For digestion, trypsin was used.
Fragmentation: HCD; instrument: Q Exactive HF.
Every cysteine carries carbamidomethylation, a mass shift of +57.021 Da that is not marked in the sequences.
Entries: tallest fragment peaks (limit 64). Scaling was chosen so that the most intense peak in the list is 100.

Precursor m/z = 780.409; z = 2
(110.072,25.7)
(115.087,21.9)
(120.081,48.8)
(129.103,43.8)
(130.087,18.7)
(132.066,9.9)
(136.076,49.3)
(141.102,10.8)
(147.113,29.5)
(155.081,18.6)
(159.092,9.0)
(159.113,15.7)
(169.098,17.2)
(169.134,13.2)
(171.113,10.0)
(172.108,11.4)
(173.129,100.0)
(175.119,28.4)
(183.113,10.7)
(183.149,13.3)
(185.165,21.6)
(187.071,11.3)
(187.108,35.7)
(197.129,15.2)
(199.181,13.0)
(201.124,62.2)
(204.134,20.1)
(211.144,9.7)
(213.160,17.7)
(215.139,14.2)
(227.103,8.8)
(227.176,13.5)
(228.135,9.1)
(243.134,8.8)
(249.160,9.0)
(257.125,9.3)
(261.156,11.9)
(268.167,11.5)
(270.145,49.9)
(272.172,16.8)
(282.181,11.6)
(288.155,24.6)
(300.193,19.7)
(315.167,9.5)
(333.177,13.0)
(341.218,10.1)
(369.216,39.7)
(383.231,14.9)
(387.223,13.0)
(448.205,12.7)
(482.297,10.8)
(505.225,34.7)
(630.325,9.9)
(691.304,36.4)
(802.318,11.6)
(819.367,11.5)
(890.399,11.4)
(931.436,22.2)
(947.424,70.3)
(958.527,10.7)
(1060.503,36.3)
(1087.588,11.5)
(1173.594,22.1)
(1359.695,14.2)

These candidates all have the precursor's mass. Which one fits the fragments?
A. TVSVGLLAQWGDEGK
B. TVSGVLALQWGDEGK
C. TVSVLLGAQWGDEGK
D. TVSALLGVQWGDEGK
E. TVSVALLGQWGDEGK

C: TVSVLLGAQWGDEGK. Matched b and y ion counts: 13 for A, 10 for B, 15 for C, 10 for D and 12 for E.

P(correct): 99%
What each peak is:
129.10,y1-H2O
130.09,y1-NH3
147.11,y1
159.09,imm W
171.11,internal LG
173.13,a2
183.11,b2-H2O
185.17,internal VL-CO
187.07,internal EG
187.11,y2-NH3
199.18,internal LL-CO
201.12,b2
204.13,y2
213.16,internal VL
227.18,internal LL
257.13,internal GAQ
270.15,b3-H2O
282.18,internal SVL-H2O
288.16,b3
300.19,internal SVL
315.17,y3-H2O
333.18,y3
369.22,b4-H2O
387.22,b4
448.21,y4
482.30,b5-H2O
505.23,y5
691.30,y6
819.37,y7
890.40,y8
947.42,y9
1060.50,y10
1173.59,y11
1359.70,y13